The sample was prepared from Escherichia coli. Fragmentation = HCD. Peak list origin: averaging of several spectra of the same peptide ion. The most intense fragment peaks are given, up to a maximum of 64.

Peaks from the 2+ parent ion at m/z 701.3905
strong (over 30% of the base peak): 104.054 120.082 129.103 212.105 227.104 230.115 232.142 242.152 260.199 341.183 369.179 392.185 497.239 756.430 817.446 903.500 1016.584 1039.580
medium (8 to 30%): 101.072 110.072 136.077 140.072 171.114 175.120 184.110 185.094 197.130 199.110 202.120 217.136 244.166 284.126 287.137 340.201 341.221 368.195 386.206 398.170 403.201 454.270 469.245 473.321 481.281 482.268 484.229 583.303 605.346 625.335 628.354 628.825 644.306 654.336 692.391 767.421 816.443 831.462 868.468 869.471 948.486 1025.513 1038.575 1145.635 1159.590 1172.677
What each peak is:
756.430 → y7
369.179 → b4-NH3
903.500 → y8
497.239 → internal PADNV
230.115 → b2
212.105 → b2-H2O
260.199 → y2
1016.584 → y9
120.082 → Imm-F
368.195 → b4-H2O
386.206 → b4
398.170 → internal PADN
482.268 → b5-NH3
287.137 → b3
101.072 → a1
628.354 → b6-H2O
1172.677 → y11
481.281 → b5-H2O
625.335 → internal PADNVK
202.120 → a2
692.391 → precursor-H2O(2+)
1025.513 → b10-H2O
284.126 → internal PAD
Sequences that fit: {"QTGVIFPADNVKL": "secure, 99%"}
Modifications: none; Molecular formula: C64H104N16O19; Calculated monoisotopic mass: 1400.7664 Da; Bonds covered: 6 of 12; Residues whose order the peaks leave open: Q1-T2, P7-V11, K12-L13